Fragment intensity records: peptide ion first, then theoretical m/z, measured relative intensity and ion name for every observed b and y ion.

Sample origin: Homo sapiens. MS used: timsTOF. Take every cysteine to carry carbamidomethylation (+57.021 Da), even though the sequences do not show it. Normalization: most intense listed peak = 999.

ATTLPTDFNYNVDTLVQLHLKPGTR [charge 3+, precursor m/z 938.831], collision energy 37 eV
274.140;410 (b(3))
387.224;999 (b(4))
430.241;221 (y(4))
558.336;193 (y(5))
671.420;424 (y(6))
700.351;378 (b(7))
739.428;244 (y(13)²⁺)
808.479;51 (y(7))
845.984;299 (y(15)²⁺)
927.515;92 (y(16)²⁺)
961.463;193 (b(9))
1049.621;221 (y(9))
1058.071;299 (y(18)²⁺)
1166.108;221 (y(20)²⁺)
1214.635;180 (y(21)²⁺)
1271.177;101 (y(22)²⁺)

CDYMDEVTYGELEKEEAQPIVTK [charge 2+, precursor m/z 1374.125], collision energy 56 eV
347.229;821 (y(3))
439.128;876 (b(3))
557.366;999 (y(5))
814.238;876 (b(6))
885.504;438 (y(8))
913.307;821 (b(7))
1014.354;712 (b(8))
1014.547;287 (y(9))

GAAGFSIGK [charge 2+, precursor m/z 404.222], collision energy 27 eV
317.218;232 (y(3))
404.250;394 (y(4))
551.319;171 (y(5))
608.340;999 (y(6))
679.377;416 (y(7))

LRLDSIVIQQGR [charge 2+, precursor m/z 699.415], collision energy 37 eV
270.192;404 (b(2))
360.199;299 (y(3))
488.258;229 (y(4))
498.303;999 (b(4))
585.336;148 (b(5))
601.342;455 (y(5))
698.420;233 (b(6))
700.410;711 (y(6))
797.488;257 (b(7))
813.494;167 (y(7))
900.526;241 (y(8))
910.572;183 (b(8))
1015.553;210 (y(9))
1038.631;128 (b(9))
1128.637;35 (y(10))
1223.711;389 (b(11))

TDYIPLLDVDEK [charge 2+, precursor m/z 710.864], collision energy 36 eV
217.082;66 (b(2))
276.155;42 (y(2))
380.145;699 (b(3))
391.182;72 (y(3))
490.251;127 (y(4))
493.229;72 (b(4))
590.282;18 (b(5))
605.278;78 (y(5))
703.366;43 (b(6))
718.362;350 (y(6))
816.450;14 (b(7))
831.446;115 (y(7))
928.499;999 (y(8))
931.477;26 (b(8))
1041.583;55 (y(9))
1204.646;32 (y(10))
1319.673;50 (y(11))